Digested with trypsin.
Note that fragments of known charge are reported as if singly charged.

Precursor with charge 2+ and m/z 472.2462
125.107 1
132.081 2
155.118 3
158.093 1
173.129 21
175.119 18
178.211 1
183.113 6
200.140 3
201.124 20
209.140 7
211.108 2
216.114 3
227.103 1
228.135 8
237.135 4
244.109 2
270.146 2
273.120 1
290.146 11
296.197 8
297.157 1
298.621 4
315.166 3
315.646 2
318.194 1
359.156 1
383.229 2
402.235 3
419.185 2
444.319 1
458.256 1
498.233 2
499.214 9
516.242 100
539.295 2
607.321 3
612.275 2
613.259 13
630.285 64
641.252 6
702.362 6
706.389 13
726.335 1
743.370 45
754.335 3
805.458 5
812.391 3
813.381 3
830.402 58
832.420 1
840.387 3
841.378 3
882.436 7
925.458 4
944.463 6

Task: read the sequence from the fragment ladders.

The 2+ precursor at m/z 472.2462 corresponds to a neutral mass of 942.478 Da.

Take water plus a proton (19.018) as the start and read the y series from the C-terminus:
y1 175.119: +156.101 = R
y2 290.146: +115.027 = D
y3 419.185: +129.039 = E
y4 516.242: +97.057 = P
y5 630.285: +114.043 = N
y6 743.370: +113.085 = L/I
y7 830.402: +87.032 = S
From the last y ion to the intact peptide (MH+): 113.08 = L/I

So the match is LSINPEDR, and its mass works out to 942.477 Da. The steps do not tell L from I, so the letters chosen there are not shown by the ladders.

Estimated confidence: 99%
Peak labels:
* 175.12 = y1 +R
* 290.15 = y2 +D
* 419.19 = y3 +E
* 516.24 = y4 +P
* 630.29 = y5 +N
* 315.65 = y5(2+)
* 743.37 = y6 +I
* 830.40 = y7 +S
* 201.12 = b2 +LS
* 158.09 = y1-NH3
* 273.12 = y2-NH3
* 498.23 = y4-H2O
* 499.21 = y4-NH3
* 612.28 = y5-H2O
* 613.26 = y5-NH3
* 812.39 = y7-H2O
* 813.38 = y7-NH3
* 183.11 = b2-H2O
* 296.20 = b3-H2O
* 173.13 = a2
* 200.14 = int(IN-CO)
* 227.10 = int(PE)
* 228.14 = int(IN)
* 297.16 = int(SIN-H2O)
* 315.17 = int(SIN)